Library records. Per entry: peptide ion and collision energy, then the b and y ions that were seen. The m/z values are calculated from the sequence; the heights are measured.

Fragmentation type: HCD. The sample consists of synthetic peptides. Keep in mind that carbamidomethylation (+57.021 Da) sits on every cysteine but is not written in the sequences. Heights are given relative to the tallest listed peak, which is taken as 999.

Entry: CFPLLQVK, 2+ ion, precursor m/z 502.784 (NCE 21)
1. m/z 697.46 relInt 999 ion y(6)
2. m/z 308.11 relInt 401 ion b(2)
3. m/z 349.23 relInt 130 ion y(6)++
4. m/z 487.32 relInt 22 ion y(4)
5. m/z 600.41 relInt 21 ion y(5)
6. m/z 374.24 relInt 16 ion y(3)
7. m/z 147.11 relInt 16 ion y(1)
8. m/z 844.53 relInt 13 ion y(7)
9. m/z 422.77 relInt 12 ion y(7)++
10. m/z 246.18 relInt 11 ion y(2)
11. m/z 858.45 relInt 10 ion b(7)
12. m/z 631.33 relInt 9 ion b(5)
13. m/z 518.24 relInt 8 ion b(4)
14. m/z 405.16 relInt 7 ion b(3)
15. m/z 759.39 relInt 3 ion b(6)

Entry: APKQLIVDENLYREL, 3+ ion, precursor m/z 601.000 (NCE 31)
1. m/z 580.31 relInt 999 ion y(4)
2. m/z 538.33 relInt 484 ion b(5)
3. m/z 651.42 relInt 471 ion b(6)
4. m/z 807.44 relInt 355 ion y(6)
5. m/z 693.39 relInt 342 ion y(5)
6. m/z 1051.51 relInt 272 ion y(8)
7. m/z 417.25 relInt 248 ion y(3)
8. m/z 936.48 relInt 138 ion y(7)
9. m/z 433.26 relInt 125 ion b(8)++
10. m/z 750.49 relInt 120 ion b(7)
11. m/z 425.25 relInt 111 ion b(4)
12. m/z 1150.57 relInt 106 ion y(9)
13. m/z 132.10 relInt 87 ion y(1)
14. m/z 326.21 relInt 77 ion b(6)++
15. m/z 865.51 relInt 71 ion b(8)
16. m/z 1108.60 relInt 62 ion b(10)
17. m/z 297.19 relInt 53 ion b(3)
18. m/z 169.10 relInt 51 ion b(2)
19. m/z 994.56 relInt 51 ion b(9)
20. m/z 554.80 relInt 51 ion b(10)++
21. m/z 497.78 relInt 42 ion b(9)++
22. m/z 269.67 relInt 40 ion b(5)++
23. m/z 347.20 relInt 33 ion y(5)++
24. m/z 835.45 relInt 28 ion b(14)++
25. m/z 611.35 relInt 21 ion b(11)++
26. m/z 375.75 relInt 20 ion b(7)++
27. m/z 770.93 relInt 19 ion b(13)++
28. m/z 816.95 relInt 16 ion y(13)++
29. m/z 404.22 relInt 15 ion y(6)++
30. m/z 261.14 relInt 13 ion y(2)

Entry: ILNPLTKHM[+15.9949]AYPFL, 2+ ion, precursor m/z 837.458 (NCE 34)
1. m/z 376.22 relInt 999 ion y(3)
2. m/z 227.18 relInt 717 ion b(2)
3. m/z 279.17 relInt 481 ion y(2)
4. m/z 341.22 relInt 266 ion b(3)
5. m/z 539.29 relInt 159 ion y(4)
6. m/z 1298.69 relInt 124 ion b(11)
7. m/z 1333.70 relInt 90 ion y(11)
8. m/z 724.37 relInt 76 ion y(12)++
9. m/z 1135.63 relInt 71 ion b(10)
10. m/z 667.35 relInt 64 ion y(11)++
11. m/z 438.27 relInt 57 ion b(4)
12. m/z 1123.56 relInt 47 ion y(9)
13. m/z 1447.74 relInt 46 ion y(12)
14. m/z 652.40 relInt 37 ion b(6)
15. m/z 1022.51 relInt 36 ion y(8)
16. m/z 568.32 relInt 36 ion b(10)++
17. m/z 1064.59 relInt 33 ion b(9)
18. m/z 132.10 relInt 32 ion y(1)
19. m/z 532.80 relInt 31 ion b(9)++
20. m/z 649.85 relInt 22 ion b(11)++

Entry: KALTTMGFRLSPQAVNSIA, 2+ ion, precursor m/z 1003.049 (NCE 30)
1. m/z 801.45 relInt 999 ion b(15)++
2. m/z 751.91 relInt 949 ion b(14)++
3. m/z 901.98 relInt 862 ion b(17)++
4. m/z 858.47 relInt 737 ion b(16)++
5. m/z 958.52 relInt 461 ion b(18)++
6. m/z 1206.67 relInt 398 ion b(11)
7. m/z 716.39 relInt 318 ion b(13)++
8. m/z 313.22 relInt 268 ion b(3)
9. m/z 799.43 relInt 235 ion y(8)
10. m/z 850.45 relInt 177 ion b(8)
11. m/z 646.36 relInt 175 ion b(6)
12. m/z 414.27 relInt 157 ion b(4)
13. m/z 200.14 relInt 153 ion b(2)
14. m/z 1359.74 relInt 148 ion y(13)
15. m/z 203.14 relInt 127 ion y(2)
16. m/z 1006.55 relInt 117 ion b(9)
17. m/z 1119.63 relInt 115 ion b(10)
18. m/z 515.32 relInt 112 ion b(5)
19. m/z 702.38 relInt 63 ion y(7)
20. m/z 603.84 relInt 63 ion b(11)++
21. m/z 1302.72 relInt 59 ion y(12)
22. m/z 404.21 relInt 58 ion y(4)
23. m/z 1303.72 relInt 55 ion b(12)
24. m/z 1431.78 relInt 52 ion b(13)
25. m/z 703.38 relInt 51 ion b(7)
26. m/z 1155.65 relInt 49 ion y(11)
27. m/z 1502.81 relInt 48 ion b(14)
28. m/z 290.17 relInt 45 ion y(3)
29. m/z 503.28 relInt 40 ion y(5)
30. m/z 886.46 relInt 38 ion y(9)

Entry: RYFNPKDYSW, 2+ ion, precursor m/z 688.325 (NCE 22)
1. m/z 586.28 relInt 999 ion b(9)++
2. m/z 581.28 relInt 923 ion b(4)
3. m/z 542.76 relInt 811 ion b(8)++
4. m/z 292.13 relInt 499 ion y(2)
5. m/z 806.43 relInt 428 ion b(6)
6. m/z 921.46 relInt 418 ion b(7)
7. m/z 795.37 relInt 324 ion y(6)
8. m/z 461.23 relInt 278 ion b(7)++
9. m/z 1084.52 relInt 234 ion b(8)
10. m/z 455.19 relInt 232 ion y(3)
11. m/z 205.10 relInt 227 ion y(1)
12. m/z 467.24 relInt 159 ion b(3)
13. m/z 570.22 relInt 90 ion y(4)
14. m/z 1171.55 relInt 78 ion b(9)
15. m/z 678.34 relInt 58 ion b(5)
16. m/z 909.41 relInt 46 ion y(7)
17. m/z 403.72 relInt 37 ion b(6)++
18. m/z 320.17 relInt 35 ion b(2)
19. m/z 1219.54 relInt 29 ion y(9)
20. m/z 698.31 relInt 27 ion y(5)